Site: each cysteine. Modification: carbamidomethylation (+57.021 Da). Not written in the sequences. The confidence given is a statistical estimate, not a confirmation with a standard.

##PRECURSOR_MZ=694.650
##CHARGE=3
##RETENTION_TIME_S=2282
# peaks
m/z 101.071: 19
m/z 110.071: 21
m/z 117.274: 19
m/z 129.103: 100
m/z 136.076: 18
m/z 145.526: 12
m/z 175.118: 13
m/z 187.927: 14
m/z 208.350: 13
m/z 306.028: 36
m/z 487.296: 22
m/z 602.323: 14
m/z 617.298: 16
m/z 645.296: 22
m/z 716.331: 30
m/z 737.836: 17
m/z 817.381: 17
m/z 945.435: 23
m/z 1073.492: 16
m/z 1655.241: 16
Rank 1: EREMVATQQEM[Oxidation]MDAQLR
Estimated confidence: possible
Lower-ranked matches: EREMVATQQEMM[Oxidation]DAQLR (possible)
The doubt is over which residue is modified.
Organism: Homo sapiens
Precursor neutral mass: 2080.928 Da
Marked peaks for the first candidate:
immonium Q: 101.07
y1: 175.12
y4: 487.30
y5: 602.32
a5: 617.30
b5: 645.30
b6: 716.33
b7: 817.38
b8: 945.44
b9: 1073.49

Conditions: Biological source: Homo sapiens. Sample details: run type: fraction series; material: kidney cortex biopsy, pooled; fraction: gel slice 21. Digested with trypsin. Acquired on Q Exactive HF.